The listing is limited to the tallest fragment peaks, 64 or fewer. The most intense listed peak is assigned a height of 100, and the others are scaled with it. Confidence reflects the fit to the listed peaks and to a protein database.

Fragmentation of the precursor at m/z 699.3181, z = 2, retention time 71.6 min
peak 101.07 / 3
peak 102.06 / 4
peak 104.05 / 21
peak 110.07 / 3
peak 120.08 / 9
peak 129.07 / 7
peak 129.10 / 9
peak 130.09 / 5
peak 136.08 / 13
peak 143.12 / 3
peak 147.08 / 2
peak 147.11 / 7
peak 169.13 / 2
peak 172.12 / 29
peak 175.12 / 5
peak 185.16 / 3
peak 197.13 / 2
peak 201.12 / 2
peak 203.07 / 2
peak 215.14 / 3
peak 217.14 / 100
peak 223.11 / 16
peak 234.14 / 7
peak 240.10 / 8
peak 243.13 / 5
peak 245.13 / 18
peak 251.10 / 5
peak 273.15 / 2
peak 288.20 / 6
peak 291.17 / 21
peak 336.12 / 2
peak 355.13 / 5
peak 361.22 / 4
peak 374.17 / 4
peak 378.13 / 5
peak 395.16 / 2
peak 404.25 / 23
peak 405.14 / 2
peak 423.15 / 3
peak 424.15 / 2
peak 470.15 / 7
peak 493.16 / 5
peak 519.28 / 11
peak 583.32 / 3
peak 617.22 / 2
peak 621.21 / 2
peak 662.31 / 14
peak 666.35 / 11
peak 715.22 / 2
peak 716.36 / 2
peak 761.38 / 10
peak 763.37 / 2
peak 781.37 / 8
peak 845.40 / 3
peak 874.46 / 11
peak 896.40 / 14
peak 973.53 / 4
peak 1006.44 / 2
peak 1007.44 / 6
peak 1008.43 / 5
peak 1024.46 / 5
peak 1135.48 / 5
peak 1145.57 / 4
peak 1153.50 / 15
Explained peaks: 147.11 = y1, 234.14 = y2, 291.17 = y3, 404.25 = y4, 519.28 = y5, 666.35 = y6, 781.37 = y7, 896.40 = y8, 1024.46 = y9, 1153.50 = y10, 245.13 = b2, 374.17 = b3, 129.10 = y1-H2O, 130.09 = y1-NH3, 273.15 = y3-H2O, 1006.44 = y9-H2O, 1007.44 = y9-NH3, 1135.48 = y10-H2O, 217.14 = a2, 215.14 = IE-CO internal, 243.13 = IE internal, 378.13 = DDF internal, 493.16 = DDFD internal, 101.07 = imm(Q), 102.06 = imm(E), 104.05 = imm(M), 120.08 = imm(F)
Best match: MIEQDDFDIGSK
Estimated confidence: confident, 99%
PTMs: none | Calculated mass: 1396.6180 Da | Share of listed intensity explained: 62% | Bonds covered: 10 of 11 | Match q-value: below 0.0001 | Taxon: Dicentrarchus labrax | Neutral mass: 1396.622 Da | Order taken from the database: M1-I2

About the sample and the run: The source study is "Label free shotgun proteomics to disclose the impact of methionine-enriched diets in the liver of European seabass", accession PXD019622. Sample source (organism): Dicentrarchus labrax. Sample details: material: liver; time: 85 days of feeding. The proteins had been digested by trypsin. The instrument was Q Exactive.